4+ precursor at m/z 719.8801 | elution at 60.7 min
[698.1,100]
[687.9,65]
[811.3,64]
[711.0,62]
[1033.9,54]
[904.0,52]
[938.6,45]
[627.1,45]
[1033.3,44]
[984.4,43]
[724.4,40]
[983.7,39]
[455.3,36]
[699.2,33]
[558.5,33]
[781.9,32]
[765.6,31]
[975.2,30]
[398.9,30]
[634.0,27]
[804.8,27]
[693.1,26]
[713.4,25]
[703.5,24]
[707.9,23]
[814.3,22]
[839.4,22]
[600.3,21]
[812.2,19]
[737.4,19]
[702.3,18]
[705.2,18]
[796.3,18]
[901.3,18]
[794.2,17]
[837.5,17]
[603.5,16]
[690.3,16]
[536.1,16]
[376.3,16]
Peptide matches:
1. [TMT6plex]-QIEITIYK[TMT6plex]DDEC[Carbamidomethyl]VLANNSHR, 99%
Molecular formula: C118[13C]8H204N32[15N]2O40S | Mass error: +0.3 ppm | Matched intensity: 48% | Backbone bonds with an ion: 11 of 19 | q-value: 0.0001 | From protein: Dystonin (Dst, Q91ZU6) | Protein positions: 899-918 | Residues whose order the peaks leave open: Q1-I4, I6-K8, N16-H19
Annotation: {"y10(2+) or b3": 600.3, "y5": 627.1, "y6": 698.1, "y6+i": 699.2, "b4": 713.4, "b8(2+)": 724.4, "b9(2+)": 781.9, "y7-NH3": 794.2, "b5-H2O": 796.3, "y7": 811.3, "y7+i": 812.2, "b5": 814.3, "b10(2+)": 839.4, "b19(3+)": 901.3, "b11(2+)": 904.0, "b12(2+)": 984.4, "b13(2+)": 1033.9}

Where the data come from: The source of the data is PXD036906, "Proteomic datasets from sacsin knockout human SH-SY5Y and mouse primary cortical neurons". Sample from Mus musculus. The protease used was trypsin. The data were collected using CID fragmentation. Expect fragment mass errors of up to 0.5 m/z.